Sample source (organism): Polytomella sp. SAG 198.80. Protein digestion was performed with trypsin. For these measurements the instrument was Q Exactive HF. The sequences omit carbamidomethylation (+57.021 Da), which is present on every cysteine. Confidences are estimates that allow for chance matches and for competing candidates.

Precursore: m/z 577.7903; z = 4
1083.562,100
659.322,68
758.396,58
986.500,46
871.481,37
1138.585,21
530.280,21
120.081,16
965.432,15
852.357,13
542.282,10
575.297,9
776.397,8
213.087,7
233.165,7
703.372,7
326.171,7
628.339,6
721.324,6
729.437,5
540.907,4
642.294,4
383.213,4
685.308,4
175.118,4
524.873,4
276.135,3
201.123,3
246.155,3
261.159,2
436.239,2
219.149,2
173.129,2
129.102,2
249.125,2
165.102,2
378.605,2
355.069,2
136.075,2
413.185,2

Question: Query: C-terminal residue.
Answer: Arginine (R).

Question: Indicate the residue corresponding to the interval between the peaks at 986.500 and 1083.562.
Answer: Gap 97.062: proline (P), residue mass 97.053.

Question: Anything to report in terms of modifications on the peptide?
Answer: No, nothing to report.

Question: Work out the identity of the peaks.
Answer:
* 175.118 = y1
* 246.155 = y2
* 383.213 = y3
* 530.280 = y4
* 659.322 = y5
* 758.396 = y6
* 871.481 = y7
* 436.239 = y7++
* 986.500 = y8
* 1083.562 = y9
* 542.282 = y9++
* 261.159 = b2
* 965.432 = b8
* 642.294 = y5-NH3
* 233.165 = a2
* 173.129 = SI-CO internal
* 201.123 = SI internal
* 213.087 = PD internal
* 326.171 = PDL internal
* 120.081 = immonium F

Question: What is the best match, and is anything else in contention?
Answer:
1) IFEDKMNSIFPDLVEFHAR 0.99